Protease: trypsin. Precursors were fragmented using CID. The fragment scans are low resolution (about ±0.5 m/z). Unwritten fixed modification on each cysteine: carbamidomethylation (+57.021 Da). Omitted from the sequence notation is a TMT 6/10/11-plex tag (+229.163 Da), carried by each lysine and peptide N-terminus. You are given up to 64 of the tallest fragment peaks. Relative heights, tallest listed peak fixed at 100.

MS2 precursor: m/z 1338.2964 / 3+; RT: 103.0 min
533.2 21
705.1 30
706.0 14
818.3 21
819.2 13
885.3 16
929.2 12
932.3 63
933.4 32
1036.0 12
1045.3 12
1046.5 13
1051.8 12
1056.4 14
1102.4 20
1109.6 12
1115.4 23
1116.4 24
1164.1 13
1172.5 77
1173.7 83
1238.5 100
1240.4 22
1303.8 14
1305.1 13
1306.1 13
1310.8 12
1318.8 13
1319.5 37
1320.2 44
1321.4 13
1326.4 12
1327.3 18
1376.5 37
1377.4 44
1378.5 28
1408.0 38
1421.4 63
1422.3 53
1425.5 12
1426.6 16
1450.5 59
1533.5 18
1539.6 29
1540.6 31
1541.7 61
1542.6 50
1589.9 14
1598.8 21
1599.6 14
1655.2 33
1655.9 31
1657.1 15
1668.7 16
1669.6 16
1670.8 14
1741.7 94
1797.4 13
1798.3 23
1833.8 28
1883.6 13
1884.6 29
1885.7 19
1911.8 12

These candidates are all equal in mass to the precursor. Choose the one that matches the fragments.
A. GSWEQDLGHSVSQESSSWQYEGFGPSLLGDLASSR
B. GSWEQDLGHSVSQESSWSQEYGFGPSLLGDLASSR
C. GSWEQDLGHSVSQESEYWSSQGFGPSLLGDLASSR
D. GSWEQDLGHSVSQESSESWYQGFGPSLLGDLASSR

B fits best.

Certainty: secure
Fragment ions:
* 533.2 = y5
* 705.1 = y7
* 706.0 = y7 13C
* 818.3 = y8
* 819.2 = y8 13C
* 885.3 = b14++
* 932.3 = b6
* 933.4 = b6 13C
* 1036.0 = y19++
* 1045.3 = b7
* 1056.4 = b17-H2O++
* 1102.4 = b8
* 1115.4 = y11
* 1164.1 = b19-H2O++
* 1172.5 = y12
* 1318.8 = b21++
* 1319.5 = y13
* 1326.4 = b10
* 1376.5 = y14
* 1421.4 = b23++
* 1425.5 = b11
* 1539.6 = y15
* 1541.7 = b26++
* 1598.8 = y30++
* 1655.2 = b28++
* 1668.7 = y16
* 1669.6 = y16 13C
* 1797.4 = b31++